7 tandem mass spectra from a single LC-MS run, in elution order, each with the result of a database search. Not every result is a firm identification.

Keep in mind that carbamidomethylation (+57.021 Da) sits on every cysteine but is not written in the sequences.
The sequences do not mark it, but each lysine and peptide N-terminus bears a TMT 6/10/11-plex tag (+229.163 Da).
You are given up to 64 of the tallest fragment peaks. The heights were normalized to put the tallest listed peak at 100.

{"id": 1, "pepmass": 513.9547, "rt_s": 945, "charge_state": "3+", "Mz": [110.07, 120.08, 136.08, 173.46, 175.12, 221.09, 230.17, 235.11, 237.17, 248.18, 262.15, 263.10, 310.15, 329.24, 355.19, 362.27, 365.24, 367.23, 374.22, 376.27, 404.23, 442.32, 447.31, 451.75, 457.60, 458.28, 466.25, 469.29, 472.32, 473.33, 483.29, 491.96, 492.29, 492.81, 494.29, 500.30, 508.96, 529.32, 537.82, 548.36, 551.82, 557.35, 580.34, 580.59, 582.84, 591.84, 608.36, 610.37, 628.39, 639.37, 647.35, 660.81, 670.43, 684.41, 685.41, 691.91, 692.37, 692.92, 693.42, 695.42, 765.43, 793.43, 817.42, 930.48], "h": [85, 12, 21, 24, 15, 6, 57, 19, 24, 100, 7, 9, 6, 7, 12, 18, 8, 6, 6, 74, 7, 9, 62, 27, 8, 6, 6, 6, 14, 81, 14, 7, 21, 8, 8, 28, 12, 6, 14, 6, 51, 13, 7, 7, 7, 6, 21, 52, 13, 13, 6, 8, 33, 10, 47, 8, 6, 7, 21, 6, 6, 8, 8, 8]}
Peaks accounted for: H immonium at 110.07 | F immonium at 120.08 | Y immonium at 136.08 | tag ion at 230.17 | y4++ at 374.22 | y1 at 376.27 | y2 at 447.31 | y3 at 610.37 | b4 at 692.37 | a5 at 765.43 | b5 at 793.43 | b6 at 930.48
Possible peptides: {"DFLSTHYAK": "low"}

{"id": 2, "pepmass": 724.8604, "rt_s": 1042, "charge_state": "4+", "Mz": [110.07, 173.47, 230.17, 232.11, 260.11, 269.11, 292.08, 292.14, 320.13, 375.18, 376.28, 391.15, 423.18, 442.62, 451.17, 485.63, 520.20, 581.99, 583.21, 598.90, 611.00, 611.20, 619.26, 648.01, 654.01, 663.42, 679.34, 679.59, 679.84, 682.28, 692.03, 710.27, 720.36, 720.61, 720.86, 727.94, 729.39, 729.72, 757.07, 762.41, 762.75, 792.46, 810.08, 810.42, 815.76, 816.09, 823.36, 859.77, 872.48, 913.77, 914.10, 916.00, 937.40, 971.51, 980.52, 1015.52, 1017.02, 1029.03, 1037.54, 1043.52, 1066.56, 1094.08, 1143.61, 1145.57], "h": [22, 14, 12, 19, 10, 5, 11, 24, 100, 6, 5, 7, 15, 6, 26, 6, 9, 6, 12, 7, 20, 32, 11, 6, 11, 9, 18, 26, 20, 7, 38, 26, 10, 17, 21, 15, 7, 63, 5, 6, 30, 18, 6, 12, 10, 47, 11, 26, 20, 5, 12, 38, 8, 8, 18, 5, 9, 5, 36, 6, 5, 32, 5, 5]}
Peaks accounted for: nothing assigned
Possible peptides: unidentified

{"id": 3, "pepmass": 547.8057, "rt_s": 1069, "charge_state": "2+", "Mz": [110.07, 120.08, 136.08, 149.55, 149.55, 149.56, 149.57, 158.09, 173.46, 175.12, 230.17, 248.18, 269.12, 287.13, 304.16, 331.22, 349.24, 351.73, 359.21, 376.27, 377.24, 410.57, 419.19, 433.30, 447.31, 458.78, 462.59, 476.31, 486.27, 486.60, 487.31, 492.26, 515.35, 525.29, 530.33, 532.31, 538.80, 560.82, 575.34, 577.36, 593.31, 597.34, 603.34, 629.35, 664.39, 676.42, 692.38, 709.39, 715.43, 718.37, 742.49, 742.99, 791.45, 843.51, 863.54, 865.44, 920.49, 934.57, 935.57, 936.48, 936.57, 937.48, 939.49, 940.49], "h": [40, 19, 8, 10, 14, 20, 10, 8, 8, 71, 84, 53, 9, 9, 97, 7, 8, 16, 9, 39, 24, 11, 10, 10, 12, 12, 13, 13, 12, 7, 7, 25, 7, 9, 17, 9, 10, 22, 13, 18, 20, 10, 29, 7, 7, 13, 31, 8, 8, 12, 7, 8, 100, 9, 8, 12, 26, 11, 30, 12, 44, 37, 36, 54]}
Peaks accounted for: F immonium at 120.08 | y1-NH3 at 158.09 | y1 at 175.12 | tag ion at 230.17 | y2-NH3 at 287.13 | y2 at 304.16 | a1 at 349.24 | b1 at 377.24 | b2 at 492.26 | prec-H2O++ at 538.80 | b3 at 593.31 | y5 at 603.34 | a4 at 664.39 | b4 at 692.38 | y6 at 718.37 | b5 at 791.45 | b6 at 920.49
Possible peptides: {"FDTVVER": "moderate"}

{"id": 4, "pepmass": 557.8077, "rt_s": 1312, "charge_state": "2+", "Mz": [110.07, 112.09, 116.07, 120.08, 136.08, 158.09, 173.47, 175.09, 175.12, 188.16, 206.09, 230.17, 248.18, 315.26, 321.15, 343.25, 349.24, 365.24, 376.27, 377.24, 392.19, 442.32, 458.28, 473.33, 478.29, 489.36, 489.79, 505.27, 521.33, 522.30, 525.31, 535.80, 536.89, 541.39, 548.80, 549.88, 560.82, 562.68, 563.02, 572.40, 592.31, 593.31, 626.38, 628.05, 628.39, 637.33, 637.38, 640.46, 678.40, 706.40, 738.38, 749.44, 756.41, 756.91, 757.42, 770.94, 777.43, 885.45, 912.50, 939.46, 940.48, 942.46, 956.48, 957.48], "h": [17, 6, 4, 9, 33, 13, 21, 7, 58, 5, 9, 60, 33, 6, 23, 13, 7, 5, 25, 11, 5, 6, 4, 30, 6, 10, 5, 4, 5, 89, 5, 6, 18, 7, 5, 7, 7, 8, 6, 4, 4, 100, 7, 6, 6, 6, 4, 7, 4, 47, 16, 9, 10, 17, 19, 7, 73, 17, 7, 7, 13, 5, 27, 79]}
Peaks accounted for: R-NH3 immonium at 112.09 | F immonium at 120.08 | Y immonium at 136.08 | y1-NH3 at 158.09 | y1 at 175.12 | tag ion at 230.17 | y2-NH3 at 321.15 | a1 at 349.24 | b1 at 377.24 | y3-NH3 at 392.19 | prec-H2O++ at 548.80 | a4 at 678.40 | b4 at 706.40 | y6 at 738.38 | a5 at 749.44 | b5 at 777.43
Possible peptides: {"FVTEAYR": "low"}

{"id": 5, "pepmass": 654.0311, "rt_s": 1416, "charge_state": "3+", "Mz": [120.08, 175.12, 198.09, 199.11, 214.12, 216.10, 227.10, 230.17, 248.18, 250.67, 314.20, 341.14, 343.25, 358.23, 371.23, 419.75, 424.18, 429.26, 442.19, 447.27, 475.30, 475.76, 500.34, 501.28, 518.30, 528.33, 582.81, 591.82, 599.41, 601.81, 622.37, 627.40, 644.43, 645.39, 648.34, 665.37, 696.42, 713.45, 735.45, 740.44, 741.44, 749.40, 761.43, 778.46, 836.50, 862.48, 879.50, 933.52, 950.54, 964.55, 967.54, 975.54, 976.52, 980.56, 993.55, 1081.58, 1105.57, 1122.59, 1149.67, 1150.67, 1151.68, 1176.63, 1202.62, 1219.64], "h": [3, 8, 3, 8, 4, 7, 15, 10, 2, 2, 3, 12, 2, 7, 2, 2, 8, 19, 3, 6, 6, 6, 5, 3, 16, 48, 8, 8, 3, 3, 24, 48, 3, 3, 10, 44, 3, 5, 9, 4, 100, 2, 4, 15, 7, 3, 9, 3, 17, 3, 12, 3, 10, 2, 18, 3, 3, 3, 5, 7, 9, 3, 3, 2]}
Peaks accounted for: nothing assigned
Possible peptides: none found

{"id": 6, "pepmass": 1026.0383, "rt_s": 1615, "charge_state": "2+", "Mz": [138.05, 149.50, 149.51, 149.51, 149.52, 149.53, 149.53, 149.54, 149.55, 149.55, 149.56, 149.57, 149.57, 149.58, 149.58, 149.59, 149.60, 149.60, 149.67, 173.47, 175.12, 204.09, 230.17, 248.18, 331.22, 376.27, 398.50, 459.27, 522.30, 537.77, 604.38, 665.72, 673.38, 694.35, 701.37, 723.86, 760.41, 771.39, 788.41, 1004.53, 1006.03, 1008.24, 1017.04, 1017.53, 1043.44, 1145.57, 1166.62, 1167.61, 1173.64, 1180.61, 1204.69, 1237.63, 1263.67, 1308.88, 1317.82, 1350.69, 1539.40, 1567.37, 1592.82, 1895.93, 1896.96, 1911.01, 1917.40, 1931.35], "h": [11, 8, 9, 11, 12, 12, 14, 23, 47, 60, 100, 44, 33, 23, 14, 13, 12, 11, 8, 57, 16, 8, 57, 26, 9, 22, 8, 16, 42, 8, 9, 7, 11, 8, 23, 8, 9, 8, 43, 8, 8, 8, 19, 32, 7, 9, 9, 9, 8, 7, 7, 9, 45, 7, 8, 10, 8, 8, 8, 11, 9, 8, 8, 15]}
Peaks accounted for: y1 at 175.12 | tag ion at 230.17 | b1 at 331.22 | b2 at 459.27 | y4 at 522.30 | a4 at 673.38 | y6 at 694.35 | b4 at 701.37 | a5 at 760.41 | b5-NH3 at 771.39 | b5 at 788.41 | prec-H2O++ at 1017.04 | prec-NH3++ at 1017.53 | b8 at 1145.57 | y10 at 1166.62 | y10 M+1 at 1167.61 | y11 at 1263.67 | y12 at 1350.69 | y14 at 1592.82
Possible peptides: {"TQNQSPPYIVGDSFLR": "very high"}
Elemental formula: C89[13C]4H144N23[15N]O28; Calculated monoisotopic mass: 2050.0686 Da; Mass error: -3.2 ppm; Intensity explained: 33%; Backbone bonds with an ion: 9 of 15; Protein match: Peptidase A1 domain-containing protein (CTHT_0050140, G0SBG0); Location: 394-409

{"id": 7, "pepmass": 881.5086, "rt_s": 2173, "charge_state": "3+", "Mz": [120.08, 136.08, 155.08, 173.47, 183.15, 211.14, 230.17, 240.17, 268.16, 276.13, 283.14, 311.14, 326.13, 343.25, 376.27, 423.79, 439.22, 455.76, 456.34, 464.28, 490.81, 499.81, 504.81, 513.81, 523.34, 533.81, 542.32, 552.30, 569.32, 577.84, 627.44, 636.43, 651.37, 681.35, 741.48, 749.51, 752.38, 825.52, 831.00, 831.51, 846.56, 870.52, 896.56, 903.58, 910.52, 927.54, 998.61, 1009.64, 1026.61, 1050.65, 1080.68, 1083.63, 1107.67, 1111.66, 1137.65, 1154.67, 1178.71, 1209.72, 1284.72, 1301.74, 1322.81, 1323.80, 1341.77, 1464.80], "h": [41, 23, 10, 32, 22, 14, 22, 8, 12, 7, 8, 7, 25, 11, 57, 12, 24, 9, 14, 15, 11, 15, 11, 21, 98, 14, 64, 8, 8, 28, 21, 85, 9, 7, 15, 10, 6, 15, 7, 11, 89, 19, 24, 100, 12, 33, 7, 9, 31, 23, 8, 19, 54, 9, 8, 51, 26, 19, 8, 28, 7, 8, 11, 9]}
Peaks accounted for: nothing assigned
Possible peptides: unknown

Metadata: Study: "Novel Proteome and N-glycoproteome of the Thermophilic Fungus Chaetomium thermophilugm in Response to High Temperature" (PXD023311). The sample analysed here came from Thermochaetoides thermophila. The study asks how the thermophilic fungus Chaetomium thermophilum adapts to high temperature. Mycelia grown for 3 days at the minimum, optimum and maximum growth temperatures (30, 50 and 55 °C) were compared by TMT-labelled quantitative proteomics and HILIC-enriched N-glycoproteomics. Recorded for this sample: strain: CGMCC 3.17990; material: mycelium; medium: CCM medium; time: 3 days growth; temperature: 30, 50 and 55 °C mixed in one TMT set; fraction: 12. Peptides were produced with trypsin as the protease. The measurements used Q Exactive Plus as the mass spectrometer and HCD for fragmentation.